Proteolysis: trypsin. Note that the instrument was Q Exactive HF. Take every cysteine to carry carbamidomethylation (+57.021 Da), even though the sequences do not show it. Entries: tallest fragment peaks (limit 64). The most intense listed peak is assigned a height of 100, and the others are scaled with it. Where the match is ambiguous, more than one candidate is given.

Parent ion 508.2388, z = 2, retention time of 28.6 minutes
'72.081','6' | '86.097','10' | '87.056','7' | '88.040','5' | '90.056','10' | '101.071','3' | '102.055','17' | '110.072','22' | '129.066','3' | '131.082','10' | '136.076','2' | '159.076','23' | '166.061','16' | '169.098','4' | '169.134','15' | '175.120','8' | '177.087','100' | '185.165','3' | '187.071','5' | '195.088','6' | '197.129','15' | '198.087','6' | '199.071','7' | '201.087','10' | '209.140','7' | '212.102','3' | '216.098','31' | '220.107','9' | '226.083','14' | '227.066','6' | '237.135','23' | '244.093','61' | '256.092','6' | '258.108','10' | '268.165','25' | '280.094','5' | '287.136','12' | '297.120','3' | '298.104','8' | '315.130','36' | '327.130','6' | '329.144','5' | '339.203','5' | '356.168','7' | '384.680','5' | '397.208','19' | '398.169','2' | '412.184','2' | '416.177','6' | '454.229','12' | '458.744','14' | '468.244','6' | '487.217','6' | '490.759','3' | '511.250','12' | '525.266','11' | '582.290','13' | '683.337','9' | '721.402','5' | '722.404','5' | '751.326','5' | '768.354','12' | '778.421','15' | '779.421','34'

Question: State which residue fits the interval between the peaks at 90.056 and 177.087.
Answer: Delta = 87.031; match: serine (S) (residue mass 87.032).

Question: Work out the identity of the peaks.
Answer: y1 +A = 90.06 | y2 +S = 177.09 | b2 +NE = 244.09 | b3 +A = 315.13 | b4 +P = 412.18 | b5 +V = 511.25 | b6 +A = 582.29 | b8 +EG = 768.35 | y2-H2O = 159.08 | y5-H2O = 416.18 | y6-H2O = 487.22 | y8-H2O = 683.34 | b2-H2O = 226.08 | b2-NH3 = 227.07 | b3-H2O = 297.12 | b3-NH3 = 298.10 | b8-NH3 = 751.33 | a1 = 87.06 | a2 = 216.10 | a3 = 287.14 | GA-CO internal = 101.07 | GA internal = 129.07 | AP internal = 169.10 | PV-CO internal = 169.13 | EG internal = 187.07 | PV internal = 197.13 | EA internal = 201.09 | AEG internal = 258.11 | APV internal = 268.17 | AEGA internal = 329.14 | APVA internal = 339.20 | EAPV internal = 397.21 | PVAEG internal = 454.23 | PVAEGA internal = 525.27 | imm. V = 72.08 | imm. E = 102.06

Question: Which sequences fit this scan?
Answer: NEAPVAEGASA [0.99]